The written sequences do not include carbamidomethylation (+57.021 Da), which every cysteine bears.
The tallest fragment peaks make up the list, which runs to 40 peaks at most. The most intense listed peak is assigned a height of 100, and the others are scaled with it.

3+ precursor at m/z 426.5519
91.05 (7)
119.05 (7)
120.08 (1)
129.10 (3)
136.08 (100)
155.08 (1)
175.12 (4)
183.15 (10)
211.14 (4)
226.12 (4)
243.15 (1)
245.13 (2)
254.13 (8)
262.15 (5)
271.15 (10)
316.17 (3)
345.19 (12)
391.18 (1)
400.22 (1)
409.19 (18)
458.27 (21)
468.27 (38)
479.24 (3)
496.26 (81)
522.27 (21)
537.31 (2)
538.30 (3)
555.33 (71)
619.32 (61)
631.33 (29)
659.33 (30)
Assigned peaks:
175.12 → y(1)
262.15 → y(2)
409.19 → y(3)
522.27 → y(4)
619.32 → y(5)
271.15 → b(2)
496.26 → b(5)
659.33 → b(6)
245.13 → y(2)-NH3
345.19 → y(3)-CH4SO
391.18 → y(3)-H2O
458.27 → y(4)-CH4SO
555.33 → y(5)-CH4SO
254.13 → b(2)-NH3
479.24 → b(5)-NH3
468.27 → a(5)
631.33 → a(6)
155.08 → PG internal
183.15 → PL-CO internal
211.14 → PL internal
226.12 → PGA internal
136.08 → imm(Y)
Peptide call: NRPGAYPLM(ox)SR, secure, 99%
Mods: oxidation on M9
Error: -0.6 ppm
Organism: Verticillium dahliae
Observed mass: 1276.634 Da

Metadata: This sample is of Verticillium dahliae JR2 origin. Sample details: strain: JR2; material: mycelium; medium: potato dextrose medium; time: 72 h growth; extract: GFP-Trap affinity pull-down. Digest: trypsin. The instrument used was Q Exactive HF. Note that fragments of known charge are reported as if singly charged.